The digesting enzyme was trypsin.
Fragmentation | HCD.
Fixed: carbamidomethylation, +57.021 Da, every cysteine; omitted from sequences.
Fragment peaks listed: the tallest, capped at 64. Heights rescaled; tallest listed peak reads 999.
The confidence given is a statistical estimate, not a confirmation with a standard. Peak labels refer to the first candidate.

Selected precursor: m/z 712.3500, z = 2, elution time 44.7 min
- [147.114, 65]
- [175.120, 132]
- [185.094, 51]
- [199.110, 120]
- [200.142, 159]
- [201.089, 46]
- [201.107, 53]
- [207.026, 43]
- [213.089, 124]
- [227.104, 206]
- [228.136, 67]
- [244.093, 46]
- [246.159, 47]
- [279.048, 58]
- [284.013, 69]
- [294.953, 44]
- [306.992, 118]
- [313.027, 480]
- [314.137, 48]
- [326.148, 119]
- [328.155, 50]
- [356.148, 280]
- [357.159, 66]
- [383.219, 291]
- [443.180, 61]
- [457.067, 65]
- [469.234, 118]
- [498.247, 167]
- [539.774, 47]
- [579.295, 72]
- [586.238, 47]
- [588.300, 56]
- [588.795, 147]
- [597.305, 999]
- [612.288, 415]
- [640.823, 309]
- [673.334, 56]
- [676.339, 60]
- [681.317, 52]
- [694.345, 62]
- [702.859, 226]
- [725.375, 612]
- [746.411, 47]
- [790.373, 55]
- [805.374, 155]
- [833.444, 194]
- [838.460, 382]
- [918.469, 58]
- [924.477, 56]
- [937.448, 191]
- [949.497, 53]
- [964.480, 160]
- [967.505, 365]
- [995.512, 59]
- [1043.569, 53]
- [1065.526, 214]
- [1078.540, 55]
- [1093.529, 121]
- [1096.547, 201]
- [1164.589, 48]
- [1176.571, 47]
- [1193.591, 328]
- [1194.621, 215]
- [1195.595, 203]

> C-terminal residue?
Arginine, i.e. R.

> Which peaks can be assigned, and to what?
  175.120 y1
  185.094 internal SP
  199.110 internal PE-CO
  200.142 internal LN-CO
  213.089 b2-H2O
  227.104 internal PE
  228.136 internal LN
  246.159 y2
  314.137 internal SPE
  328.155 b3
  356.148 internal PEE
  383.219 y3
  443.180 internal SPEE
  469.234 internal PEEL
  498.247 y4
  539.774 y9-H2O++
  586.238 b5
  588.300 y10-H2O++
  588.795 y10-NH3++
  597.305 y10++
  612.288 y5
  640.823 y11++
  681.317 b6-H2O
  725.375 y6
  838.460 y7
  949.497 y8-H2O
  967.505 y8
  1078.540 y9-H2O
  1096.547 y9
  1176.571 y10-NH3
  1193.591 y10

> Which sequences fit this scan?
[+42.0106]-TSPEELLNDHAR
Match probability: 99%

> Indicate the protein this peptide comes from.
Sperm protein associated with the nucleus on the X chromosome A (SPANXA1, Q9NS26), residues 62 to 73 (not unique: other genes encoding it, 1).

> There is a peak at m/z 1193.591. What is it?
The m/z 1193.591 peak is y10, meaning the last 10 residues (PEELLNDHAR), charge 1+.